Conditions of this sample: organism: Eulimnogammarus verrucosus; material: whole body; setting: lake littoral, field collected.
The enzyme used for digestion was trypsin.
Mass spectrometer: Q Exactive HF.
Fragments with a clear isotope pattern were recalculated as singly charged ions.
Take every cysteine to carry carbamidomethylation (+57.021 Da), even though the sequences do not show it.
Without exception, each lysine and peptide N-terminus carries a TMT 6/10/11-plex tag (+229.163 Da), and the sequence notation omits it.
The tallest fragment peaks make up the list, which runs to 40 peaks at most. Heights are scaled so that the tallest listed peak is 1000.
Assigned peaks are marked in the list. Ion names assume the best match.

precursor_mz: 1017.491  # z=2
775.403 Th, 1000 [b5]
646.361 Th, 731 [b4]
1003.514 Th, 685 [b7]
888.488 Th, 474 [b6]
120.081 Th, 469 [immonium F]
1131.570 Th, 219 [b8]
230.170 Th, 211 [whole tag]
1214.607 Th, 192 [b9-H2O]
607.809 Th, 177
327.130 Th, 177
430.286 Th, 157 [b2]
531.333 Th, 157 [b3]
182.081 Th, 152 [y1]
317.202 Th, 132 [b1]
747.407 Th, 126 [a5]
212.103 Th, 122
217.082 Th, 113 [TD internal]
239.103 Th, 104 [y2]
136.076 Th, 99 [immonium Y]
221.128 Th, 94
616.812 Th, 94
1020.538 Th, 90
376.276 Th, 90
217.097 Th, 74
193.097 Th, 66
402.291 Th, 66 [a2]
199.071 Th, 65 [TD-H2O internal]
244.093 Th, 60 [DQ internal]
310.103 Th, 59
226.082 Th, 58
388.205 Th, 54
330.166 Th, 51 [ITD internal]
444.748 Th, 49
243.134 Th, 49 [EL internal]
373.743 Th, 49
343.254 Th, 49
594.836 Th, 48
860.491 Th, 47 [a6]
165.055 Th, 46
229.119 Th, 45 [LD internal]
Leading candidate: SITDELDQTFSELSGY - very high, 99%
Mods: only the fixed ones | Molecular formula: C86[13C]4H137N18[15N]O34 | Explained intensity: 79% | Bonds covered: 10 of 15 | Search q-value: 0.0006 | Measured neutral mass: 2032.967 Da | Residues the ladder does not order: T9-S14